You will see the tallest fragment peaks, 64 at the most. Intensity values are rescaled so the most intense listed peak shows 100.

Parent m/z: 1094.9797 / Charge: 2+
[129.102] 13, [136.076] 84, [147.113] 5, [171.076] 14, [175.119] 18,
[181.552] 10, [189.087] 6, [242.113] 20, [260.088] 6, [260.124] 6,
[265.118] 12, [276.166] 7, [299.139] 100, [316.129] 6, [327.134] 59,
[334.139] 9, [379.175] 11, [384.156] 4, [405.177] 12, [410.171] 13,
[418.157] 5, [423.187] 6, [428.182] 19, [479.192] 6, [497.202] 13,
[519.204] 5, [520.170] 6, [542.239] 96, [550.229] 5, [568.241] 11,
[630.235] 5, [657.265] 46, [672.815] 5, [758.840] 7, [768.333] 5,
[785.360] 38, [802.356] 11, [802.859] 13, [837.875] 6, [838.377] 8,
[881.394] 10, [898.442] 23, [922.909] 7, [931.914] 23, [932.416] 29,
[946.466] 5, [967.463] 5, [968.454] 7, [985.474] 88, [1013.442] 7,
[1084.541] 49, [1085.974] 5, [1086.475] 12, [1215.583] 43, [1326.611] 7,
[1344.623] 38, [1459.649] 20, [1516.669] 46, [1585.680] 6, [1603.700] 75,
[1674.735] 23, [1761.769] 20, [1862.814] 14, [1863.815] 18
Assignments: 136.076: imm. Y, 171.076: int TS-H2O, 175.119: y1+, 189.087: int TS, 242.113: int TSA-H2O, 260.088: int SGD, 260.124: int TSA, 265.118: int YT, 276.166: y2+, 299.139: a2+, 327.134: b2+, 379.175: y3+, 410.171: b3-H2O+, 423.187: int YTSA, 428.182: b3+, 497.202: b4-H2O+, 542.239: y4+, 568.241: b5-H2O+, 657.265: y5+, 672.815: y11++, 758.840: y13++, 768.333: y6-NH3+, 785.360: y6+, 802.356: y14++, 802.859: y14++ iso1, 837.875: y15++, 838.377: y15++ iso1, 881.394: y16++, 898.442: y7+, 922.909: y17-H2O++, 931.914: y17++, 932.416: y17++ iso1, 967.463: y8-H2O+, 968.454: y8-NH3+, 985.474: y8+, 1013.442: y18++, 1084.541: y9+, 1085.974: precursor-H2O++, 1086.475: precursor-NH3++, 1215.583: y10+, 1326.611: y11-H2O+, 1344.623: y11+, 1459.649: y12+, 1516.669: y13+, 1585.680: y14-H2O+, 1603.700: y14+, 1674.735: y15+, 1761.769: y16+, 1862.814: y17+, 1863.815: y17+ iso1
Top hit: YYTSASGDEMVSLKDYCTR
Confidence: almost certain
PTMs: none; Elemental formula: C93H141N23O34S2; Intensity explained: 93%; Bonds covered: 18 of 18; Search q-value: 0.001; Source protein: Heat shock protein HSP 90-alpha (HSP90AA1, P07900); Location: 465-483; Taxon: Homo sapiens; Precursor neutral mass: 2187.945 Da

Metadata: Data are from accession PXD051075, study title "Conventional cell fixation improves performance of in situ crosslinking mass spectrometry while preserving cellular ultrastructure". Organisms in this study: Escherichia coli and Homo sapiens. Sample conditions: strain: A549; material: cells; treatment: no fixation; dose: 1 mM labeling reagent; time: 30 min labeling; medium: Ham's F-12K with 10% FBS. Digestion protease: trypsin. Acquisition: HCD on Orbitrap Eclipse.